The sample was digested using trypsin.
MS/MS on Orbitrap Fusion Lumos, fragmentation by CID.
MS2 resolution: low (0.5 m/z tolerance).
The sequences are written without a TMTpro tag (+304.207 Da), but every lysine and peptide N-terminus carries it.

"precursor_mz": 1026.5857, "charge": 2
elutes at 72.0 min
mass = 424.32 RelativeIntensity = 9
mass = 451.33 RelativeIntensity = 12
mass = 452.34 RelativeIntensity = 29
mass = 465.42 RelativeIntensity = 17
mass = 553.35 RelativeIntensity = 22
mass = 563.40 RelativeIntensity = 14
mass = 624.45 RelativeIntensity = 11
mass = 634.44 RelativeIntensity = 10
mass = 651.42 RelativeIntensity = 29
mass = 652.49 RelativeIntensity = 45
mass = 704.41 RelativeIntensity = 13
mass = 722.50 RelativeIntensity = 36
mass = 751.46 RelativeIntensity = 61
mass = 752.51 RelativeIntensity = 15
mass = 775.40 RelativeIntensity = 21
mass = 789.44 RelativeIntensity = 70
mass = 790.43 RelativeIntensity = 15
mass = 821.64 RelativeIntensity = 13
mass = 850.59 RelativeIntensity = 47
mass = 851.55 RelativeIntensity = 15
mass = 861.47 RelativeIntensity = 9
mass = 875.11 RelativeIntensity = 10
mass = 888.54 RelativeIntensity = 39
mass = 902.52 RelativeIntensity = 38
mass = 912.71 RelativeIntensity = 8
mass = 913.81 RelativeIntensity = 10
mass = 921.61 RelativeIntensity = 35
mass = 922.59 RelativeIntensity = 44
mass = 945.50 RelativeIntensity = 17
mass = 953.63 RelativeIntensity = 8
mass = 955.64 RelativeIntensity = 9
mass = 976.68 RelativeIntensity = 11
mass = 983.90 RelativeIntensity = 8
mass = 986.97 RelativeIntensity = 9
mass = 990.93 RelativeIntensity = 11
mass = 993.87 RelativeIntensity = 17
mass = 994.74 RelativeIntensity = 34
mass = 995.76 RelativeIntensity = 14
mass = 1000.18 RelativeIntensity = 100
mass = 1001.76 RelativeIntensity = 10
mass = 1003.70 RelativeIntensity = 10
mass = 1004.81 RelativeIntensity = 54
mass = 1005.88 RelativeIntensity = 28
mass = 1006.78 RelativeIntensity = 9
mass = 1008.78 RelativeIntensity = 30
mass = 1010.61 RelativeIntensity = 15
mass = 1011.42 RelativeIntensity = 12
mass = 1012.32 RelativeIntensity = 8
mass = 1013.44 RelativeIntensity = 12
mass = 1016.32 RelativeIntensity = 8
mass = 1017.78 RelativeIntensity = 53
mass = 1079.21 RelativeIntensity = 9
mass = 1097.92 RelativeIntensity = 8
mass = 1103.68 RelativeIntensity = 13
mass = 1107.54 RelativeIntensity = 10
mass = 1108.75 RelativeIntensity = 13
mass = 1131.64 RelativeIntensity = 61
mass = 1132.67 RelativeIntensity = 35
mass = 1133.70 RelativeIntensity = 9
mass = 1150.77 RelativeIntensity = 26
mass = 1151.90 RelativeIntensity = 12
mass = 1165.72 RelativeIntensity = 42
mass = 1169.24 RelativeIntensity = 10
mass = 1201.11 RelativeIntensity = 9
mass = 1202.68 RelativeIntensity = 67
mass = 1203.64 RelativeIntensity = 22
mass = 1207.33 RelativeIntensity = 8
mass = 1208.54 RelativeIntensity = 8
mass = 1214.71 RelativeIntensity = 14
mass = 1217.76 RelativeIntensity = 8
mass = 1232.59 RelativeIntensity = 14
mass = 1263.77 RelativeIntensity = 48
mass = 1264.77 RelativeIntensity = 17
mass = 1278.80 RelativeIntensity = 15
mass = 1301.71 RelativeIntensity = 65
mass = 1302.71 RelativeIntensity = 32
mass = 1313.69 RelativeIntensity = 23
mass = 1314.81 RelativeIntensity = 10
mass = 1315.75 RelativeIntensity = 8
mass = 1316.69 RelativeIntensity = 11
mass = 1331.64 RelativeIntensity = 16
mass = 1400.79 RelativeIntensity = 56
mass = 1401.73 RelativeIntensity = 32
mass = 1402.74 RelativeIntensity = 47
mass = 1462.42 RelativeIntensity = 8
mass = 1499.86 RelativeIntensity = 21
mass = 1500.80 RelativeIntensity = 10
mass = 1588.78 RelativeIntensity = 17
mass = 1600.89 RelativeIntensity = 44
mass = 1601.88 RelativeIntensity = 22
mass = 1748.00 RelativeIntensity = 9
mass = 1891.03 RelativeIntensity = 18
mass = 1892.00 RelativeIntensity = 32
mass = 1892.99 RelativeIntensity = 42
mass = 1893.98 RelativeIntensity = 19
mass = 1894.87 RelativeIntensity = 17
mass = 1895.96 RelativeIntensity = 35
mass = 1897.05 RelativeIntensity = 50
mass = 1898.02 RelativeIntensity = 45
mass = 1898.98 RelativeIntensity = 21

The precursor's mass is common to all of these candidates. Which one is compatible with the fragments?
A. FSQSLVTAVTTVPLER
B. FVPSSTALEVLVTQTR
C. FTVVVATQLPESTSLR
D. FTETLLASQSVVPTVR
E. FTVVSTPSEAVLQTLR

C

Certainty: 99%
Peak assignments:
424.32 → a_1
452.34 → b_1
553.35 → b_2
563.40 → y_5
624.45 → a_3
634.44 → b_3-H2O
651.42 → y_12++
652.49 → b_3
751.46 → b_4
752.51 → b_4 iso1
789.44 → y_7
790.43 → y_7 iso1
850.59 → b_5
851.55 → b_5 iso1
902.52 → y_8
921.61 → b_6
1017.78 → p-H2O++
1131.64 → y_10
1132.67 → y_10 iso1
1150.77 → b_8
1151.90 → b_8 iso1
1202.68 → y_11
1203.64 → y_11 iso1
1263.77 → b_9
1264.77 → b_9 iso1
1301.71 → y_12
1302.71 → y_12 iso1
1400.79 → y_13
1401.73 → y_13 iso1
1499.86 → y_14
1500.80 → y_14 iso1
1600.89 → y_15
1601.88 → y_15 iso1
1748.00 → b_14-NH3